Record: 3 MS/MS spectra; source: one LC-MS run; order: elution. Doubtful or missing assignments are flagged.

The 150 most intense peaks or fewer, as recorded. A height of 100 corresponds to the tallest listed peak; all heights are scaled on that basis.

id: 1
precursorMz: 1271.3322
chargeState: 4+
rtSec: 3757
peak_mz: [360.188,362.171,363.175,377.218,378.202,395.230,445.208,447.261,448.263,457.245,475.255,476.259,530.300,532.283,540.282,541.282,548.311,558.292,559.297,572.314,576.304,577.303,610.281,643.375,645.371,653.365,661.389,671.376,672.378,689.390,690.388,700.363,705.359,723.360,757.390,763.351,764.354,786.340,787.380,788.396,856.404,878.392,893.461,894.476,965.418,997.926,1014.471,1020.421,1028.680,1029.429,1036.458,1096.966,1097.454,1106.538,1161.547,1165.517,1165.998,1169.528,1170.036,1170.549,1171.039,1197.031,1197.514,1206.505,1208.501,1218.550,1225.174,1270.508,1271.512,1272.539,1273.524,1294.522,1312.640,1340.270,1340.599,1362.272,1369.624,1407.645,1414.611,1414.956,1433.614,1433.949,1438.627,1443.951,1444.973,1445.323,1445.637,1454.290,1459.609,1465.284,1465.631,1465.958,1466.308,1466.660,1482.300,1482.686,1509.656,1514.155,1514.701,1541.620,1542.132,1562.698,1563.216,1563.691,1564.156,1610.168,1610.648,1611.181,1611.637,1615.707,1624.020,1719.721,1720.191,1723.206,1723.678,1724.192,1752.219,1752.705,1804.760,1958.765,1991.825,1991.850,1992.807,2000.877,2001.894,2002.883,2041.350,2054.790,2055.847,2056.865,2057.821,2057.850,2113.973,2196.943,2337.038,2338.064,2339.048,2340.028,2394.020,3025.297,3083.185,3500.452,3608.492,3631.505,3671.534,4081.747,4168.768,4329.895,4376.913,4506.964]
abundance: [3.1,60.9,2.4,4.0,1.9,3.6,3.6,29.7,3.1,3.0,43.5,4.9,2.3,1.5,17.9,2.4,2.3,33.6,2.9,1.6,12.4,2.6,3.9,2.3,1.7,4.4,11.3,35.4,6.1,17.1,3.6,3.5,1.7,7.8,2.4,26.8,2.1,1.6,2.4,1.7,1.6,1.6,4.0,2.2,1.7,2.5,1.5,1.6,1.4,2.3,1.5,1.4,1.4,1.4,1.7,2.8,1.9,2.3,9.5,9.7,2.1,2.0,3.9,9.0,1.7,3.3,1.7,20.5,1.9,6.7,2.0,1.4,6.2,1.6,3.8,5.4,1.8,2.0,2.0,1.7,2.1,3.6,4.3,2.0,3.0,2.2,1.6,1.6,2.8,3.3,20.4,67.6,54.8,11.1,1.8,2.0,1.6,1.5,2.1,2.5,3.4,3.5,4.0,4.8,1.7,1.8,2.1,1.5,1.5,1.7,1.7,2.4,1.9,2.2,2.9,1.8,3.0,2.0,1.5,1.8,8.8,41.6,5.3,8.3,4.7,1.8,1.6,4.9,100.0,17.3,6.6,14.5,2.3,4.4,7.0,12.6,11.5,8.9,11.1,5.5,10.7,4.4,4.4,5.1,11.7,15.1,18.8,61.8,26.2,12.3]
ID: unidentified
Neutral mass: 5081.300 Da

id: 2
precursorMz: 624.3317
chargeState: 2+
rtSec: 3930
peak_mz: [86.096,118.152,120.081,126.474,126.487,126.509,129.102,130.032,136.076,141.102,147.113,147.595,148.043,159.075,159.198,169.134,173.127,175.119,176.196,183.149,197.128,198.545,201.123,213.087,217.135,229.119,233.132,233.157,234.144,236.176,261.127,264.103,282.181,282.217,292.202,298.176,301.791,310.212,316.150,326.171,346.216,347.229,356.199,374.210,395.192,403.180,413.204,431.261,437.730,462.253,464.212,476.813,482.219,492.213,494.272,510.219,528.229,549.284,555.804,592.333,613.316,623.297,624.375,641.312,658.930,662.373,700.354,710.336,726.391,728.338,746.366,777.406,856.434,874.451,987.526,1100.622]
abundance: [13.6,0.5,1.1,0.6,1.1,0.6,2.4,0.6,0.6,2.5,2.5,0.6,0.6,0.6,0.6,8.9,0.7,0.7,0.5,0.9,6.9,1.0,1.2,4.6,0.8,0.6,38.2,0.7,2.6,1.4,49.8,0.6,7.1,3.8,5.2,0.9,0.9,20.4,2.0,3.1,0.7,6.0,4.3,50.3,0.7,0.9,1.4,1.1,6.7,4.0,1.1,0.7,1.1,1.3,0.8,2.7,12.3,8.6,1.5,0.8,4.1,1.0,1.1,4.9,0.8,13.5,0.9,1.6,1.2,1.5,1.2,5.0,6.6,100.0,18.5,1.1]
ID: unidentified
Neutral mass: 1246.649 Da

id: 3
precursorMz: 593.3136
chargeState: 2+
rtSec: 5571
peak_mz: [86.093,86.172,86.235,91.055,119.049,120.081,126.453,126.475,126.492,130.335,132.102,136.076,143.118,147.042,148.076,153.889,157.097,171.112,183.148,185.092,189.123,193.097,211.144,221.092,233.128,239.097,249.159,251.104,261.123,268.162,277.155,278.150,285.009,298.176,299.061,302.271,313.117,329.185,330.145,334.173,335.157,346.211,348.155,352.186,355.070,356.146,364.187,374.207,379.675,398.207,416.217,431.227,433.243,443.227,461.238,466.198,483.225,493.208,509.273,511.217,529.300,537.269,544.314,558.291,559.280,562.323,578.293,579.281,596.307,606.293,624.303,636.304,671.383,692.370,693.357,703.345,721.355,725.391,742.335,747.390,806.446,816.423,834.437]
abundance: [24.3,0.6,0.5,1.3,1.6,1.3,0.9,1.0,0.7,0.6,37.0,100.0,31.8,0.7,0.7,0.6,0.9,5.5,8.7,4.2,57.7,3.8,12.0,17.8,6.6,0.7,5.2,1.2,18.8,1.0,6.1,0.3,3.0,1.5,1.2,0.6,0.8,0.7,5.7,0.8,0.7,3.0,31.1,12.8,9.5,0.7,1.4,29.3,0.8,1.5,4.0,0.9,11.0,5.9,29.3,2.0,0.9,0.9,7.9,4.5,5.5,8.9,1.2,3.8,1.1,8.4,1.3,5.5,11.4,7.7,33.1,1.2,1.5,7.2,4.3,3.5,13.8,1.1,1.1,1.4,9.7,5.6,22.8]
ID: unknown
Neutral mass: 1184.613 Da

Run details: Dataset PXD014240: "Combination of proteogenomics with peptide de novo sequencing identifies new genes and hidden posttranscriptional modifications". The sample originates from Sordaria macrospora. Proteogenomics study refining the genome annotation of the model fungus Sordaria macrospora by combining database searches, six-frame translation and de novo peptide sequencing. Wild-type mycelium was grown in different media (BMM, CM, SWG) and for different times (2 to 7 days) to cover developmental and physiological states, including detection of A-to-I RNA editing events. The sample: strain: R19027 (wild type); genotype: wild type; genome: PRJNA391581; material: mycelium; time: 7 days; medium: BMM liquid medium; method: trypsin digestion, pH 8. Digested with trypsin.